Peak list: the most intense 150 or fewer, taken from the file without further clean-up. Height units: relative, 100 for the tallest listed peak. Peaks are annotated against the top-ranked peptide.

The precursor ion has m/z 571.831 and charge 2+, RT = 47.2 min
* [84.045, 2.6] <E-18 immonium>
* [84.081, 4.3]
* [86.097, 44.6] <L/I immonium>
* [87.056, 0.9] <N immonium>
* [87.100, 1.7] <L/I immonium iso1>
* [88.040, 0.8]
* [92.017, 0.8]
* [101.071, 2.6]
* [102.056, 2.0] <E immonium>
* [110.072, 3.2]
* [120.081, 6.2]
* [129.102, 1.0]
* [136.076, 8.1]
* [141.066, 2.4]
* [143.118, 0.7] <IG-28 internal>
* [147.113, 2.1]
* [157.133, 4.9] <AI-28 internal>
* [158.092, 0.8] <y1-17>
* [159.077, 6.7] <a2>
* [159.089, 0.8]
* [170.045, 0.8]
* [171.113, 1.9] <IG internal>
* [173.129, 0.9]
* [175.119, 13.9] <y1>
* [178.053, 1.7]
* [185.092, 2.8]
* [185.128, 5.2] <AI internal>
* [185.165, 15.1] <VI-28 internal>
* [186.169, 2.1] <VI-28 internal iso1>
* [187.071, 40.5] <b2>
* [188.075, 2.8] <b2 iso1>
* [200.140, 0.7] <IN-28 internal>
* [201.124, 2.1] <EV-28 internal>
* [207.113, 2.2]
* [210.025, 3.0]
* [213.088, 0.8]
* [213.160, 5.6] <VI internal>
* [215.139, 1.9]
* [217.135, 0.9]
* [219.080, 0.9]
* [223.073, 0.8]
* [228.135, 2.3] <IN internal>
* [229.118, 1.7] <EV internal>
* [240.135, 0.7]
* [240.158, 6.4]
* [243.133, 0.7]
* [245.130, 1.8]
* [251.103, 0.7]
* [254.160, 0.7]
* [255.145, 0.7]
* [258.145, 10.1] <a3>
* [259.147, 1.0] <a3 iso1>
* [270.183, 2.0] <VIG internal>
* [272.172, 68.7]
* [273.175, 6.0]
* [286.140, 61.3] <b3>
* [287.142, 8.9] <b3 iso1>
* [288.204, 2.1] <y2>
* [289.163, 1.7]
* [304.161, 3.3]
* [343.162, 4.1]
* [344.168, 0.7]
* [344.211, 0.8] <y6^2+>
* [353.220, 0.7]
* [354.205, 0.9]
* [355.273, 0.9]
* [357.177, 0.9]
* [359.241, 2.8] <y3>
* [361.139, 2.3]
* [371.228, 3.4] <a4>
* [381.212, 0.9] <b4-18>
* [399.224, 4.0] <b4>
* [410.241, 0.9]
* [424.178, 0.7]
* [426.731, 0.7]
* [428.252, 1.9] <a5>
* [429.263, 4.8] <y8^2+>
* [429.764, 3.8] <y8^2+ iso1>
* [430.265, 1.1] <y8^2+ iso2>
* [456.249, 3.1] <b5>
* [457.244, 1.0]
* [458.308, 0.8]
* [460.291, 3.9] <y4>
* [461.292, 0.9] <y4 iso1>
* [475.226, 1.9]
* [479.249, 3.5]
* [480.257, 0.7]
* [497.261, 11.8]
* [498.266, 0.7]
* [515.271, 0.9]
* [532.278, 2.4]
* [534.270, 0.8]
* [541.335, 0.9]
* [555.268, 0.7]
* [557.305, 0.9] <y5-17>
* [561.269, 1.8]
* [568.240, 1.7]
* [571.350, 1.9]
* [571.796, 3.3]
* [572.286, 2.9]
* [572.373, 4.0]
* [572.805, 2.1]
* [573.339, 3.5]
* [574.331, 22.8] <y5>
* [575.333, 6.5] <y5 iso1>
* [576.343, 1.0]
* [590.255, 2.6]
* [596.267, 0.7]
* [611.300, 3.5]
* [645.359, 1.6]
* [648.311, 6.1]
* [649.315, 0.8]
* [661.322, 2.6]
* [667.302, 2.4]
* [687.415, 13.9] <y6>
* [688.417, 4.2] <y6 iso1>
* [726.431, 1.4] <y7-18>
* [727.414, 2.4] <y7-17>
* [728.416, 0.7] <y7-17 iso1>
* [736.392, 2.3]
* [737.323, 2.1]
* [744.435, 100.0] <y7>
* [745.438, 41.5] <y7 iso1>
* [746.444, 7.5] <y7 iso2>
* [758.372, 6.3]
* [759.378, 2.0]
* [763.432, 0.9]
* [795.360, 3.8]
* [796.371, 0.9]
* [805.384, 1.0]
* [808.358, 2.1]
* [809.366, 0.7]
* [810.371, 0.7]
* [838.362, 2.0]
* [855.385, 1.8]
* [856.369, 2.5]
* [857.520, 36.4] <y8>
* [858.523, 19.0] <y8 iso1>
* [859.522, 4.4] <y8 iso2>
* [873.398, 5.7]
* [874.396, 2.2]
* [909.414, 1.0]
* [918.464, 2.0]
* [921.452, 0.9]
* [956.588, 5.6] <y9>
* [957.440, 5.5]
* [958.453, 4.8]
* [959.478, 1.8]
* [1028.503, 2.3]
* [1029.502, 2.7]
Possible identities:
- GEVIGINTAIR - 99%
Modified residues: none
Calculated mass: 1141.6455 Da
Intensity explained: 66%
Species: Synechocystis sp.
Residues whose order the peaks leave open: G1-E2

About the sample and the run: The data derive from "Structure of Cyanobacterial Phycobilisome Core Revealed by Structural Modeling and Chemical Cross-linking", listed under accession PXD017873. organism=Synechocystis sp. PCC 6803 substr. GT-S. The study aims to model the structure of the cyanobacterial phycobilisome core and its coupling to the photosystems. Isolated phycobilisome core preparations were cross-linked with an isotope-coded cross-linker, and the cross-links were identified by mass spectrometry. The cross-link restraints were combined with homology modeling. Sample conditions: treatment: BS3 chemical cross-linking. Protein cleavage by trypsin. Spectra from Q Exactive HF.